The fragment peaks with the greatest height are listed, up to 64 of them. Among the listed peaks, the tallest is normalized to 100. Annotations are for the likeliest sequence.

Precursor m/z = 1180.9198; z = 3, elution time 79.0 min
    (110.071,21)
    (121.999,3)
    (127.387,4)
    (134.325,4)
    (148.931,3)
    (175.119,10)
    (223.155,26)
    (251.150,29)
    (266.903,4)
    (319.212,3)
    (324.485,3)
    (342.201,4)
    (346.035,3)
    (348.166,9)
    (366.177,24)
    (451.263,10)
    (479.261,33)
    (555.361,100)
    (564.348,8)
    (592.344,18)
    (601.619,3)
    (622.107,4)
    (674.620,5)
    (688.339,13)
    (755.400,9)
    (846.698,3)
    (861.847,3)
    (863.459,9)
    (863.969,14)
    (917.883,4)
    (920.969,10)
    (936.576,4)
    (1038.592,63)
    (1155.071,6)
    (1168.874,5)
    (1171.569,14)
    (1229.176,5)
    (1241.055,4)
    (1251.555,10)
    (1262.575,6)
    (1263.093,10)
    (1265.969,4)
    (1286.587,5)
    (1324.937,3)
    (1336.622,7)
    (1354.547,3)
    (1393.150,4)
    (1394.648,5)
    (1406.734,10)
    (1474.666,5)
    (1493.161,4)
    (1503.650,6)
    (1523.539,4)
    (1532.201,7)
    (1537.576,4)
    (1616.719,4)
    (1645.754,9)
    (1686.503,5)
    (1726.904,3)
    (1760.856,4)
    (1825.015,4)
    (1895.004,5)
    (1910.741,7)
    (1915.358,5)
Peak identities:
y1 +R 175.12
y5 555.36
y10 1038.59
y16(2+) 863.46
y17(2+) +D 920.97
b2 +HL 251.15
b3 +D 366.18
b4 +L 479.26
b5 +I 592.34
b6 +Y 755.40
b3-H2O 348.17
a2 223.16
a4 451.26
a5 564.35
internal LDL 342.20
imm(H) 110.07
y16(2+)+i 863.97
Ranking:
* HLDLIYNFGC(+57.02)HLTDDYRPGVDPALSDPVLAR picked at isotope +1 - probable, 90%
Chemical formula: C158H239N43O48S
Cleavages seen: 10 of 30
Source protein: Death domain-associated protein 6 (DAXX, Q9UER7)
Measured neutral mass: 3539.738 Da (M+1 peak)

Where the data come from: Taxon: Homo sapiens. Recorded for this sample: clinical group: histologically normal; time: adult; material: B cells; extract: basic reversed-phase peptide fractionation; method: basic reversed-phase fractionation, LTQ Orbitrap Elite; fraction: 01. Enzyme used for proteolysis: trypsin. Fragmentation used: HCD.